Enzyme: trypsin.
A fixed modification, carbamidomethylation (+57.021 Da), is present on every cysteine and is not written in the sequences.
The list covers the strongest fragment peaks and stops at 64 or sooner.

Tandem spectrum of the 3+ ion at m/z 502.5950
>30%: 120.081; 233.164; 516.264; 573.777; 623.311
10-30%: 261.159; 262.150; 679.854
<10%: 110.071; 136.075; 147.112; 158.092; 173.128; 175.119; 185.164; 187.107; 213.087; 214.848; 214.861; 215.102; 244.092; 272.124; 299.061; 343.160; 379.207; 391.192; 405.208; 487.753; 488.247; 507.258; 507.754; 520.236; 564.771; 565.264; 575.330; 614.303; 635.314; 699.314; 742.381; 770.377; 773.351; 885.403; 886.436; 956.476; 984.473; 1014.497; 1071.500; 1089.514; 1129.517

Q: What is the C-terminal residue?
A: The residue is arginine (R).

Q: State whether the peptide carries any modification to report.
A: None.

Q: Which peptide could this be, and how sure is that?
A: FIVDGALNREESR - 99%

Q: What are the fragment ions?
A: Imm-F 120.081, y1-NH3 158.092, y1 175.119, int. VD-CO 187.107, int. VD 215.102, a2 233.164, int. DGA 244.092, b2 261.159, y2 262.150, int. VDG 272.124, int. VDGA 343.160, y3 391.192, y8 2+ 487.753, y9-H2O 2+ 507.258, y9-NH3 2+ 507.754, y9 2+ 516.264, y4 520.236, y10-H2O 2+ 564.771, y10-NH3 2+ 565.264, y10 2+ 573.777, b11-NH3 2+ 614.303, y11 2+ 623.311, y12 2+ 679.854, y6-NH3 773.351, y7-NH3 886.436, y9-NH3 1014.497, y10-NH3 1129.517

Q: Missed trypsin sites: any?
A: Missed after R9; count 1.

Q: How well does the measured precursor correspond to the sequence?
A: The theoretical value, m/z 502.5951, yields a relative error of -0.2 ppm.

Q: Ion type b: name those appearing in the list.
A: b2.

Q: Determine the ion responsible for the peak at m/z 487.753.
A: The peak at m/z 487.753 is assigned to y8 2+, which represents the last 8 residues (ALNREESR), charge 2+.